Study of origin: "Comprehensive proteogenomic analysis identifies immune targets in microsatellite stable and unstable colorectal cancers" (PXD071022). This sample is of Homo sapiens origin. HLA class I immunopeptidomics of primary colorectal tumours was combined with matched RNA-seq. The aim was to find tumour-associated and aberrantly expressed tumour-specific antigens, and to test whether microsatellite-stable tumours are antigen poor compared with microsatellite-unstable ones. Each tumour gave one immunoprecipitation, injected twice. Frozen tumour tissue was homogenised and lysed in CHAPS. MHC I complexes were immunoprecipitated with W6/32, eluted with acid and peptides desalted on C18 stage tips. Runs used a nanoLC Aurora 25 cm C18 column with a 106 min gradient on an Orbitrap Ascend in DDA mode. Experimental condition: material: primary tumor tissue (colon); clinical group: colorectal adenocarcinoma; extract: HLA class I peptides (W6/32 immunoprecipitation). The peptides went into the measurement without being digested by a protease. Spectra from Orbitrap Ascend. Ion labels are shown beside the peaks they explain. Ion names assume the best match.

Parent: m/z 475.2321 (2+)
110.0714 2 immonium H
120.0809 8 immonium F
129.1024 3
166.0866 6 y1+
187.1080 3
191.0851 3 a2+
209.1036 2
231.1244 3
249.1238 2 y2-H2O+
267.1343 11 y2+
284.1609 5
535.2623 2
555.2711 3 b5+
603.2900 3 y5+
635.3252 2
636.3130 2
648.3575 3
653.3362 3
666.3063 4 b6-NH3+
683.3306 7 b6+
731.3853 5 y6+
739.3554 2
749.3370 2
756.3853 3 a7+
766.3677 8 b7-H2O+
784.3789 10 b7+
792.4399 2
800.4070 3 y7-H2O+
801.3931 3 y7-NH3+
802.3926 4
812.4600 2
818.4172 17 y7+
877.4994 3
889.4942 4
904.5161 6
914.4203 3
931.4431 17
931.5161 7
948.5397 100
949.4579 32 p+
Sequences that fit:
- MSKHAQTF: confident
Formula: C41H64N12O12S
Calculated mass: 948.4487 Da
Error: +1.0 ppm
Backbone bonds with an ion: 6 of 7
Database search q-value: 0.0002
Source protein: Superkiller complex protein 2 (SKIC2, Q15477)
Location: 529-536
Order not fixed by the main ion series: H4-A5